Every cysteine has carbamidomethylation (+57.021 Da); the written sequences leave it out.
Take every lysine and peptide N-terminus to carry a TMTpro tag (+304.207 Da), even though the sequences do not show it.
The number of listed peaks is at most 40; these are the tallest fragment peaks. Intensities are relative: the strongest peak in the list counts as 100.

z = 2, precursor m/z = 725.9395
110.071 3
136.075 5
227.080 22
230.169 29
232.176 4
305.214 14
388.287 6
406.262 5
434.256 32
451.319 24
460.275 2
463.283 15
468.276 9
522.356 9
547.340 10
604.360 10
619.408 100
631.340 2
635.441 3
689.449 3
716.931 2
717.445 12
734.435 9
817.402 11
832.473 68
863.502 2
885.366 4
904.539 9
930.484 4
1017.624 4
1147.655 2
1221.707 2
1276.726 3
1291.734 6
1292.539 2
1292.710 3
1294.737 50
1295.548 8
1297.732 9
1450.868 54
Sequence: ELGLDPAK
How sure: almost certain
Monoisotopic mass: 1449.8688 Da; Backbone bonds with an ion: 7 of 7
Fragment assignments:
y1: 451.32
y2: 522.36
y3: 619.41
y4: 734.44
y6: 904.54
y7: 1017.62
b1: 434.26
b2: 547.34
b3: 604.36
b4: 717.45
b5: 832.47
a1: 406.26
a4: 689.45
precursor-H2O^2: 716.93
precursor: 1450.87
tag ion: 305.21

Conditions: Peptides were generated by digestion with trypsin. MS used: Orbitrap Exploris 480. Where isotope peaks gave a fragment's charge, it was converted to its singly charged m/z.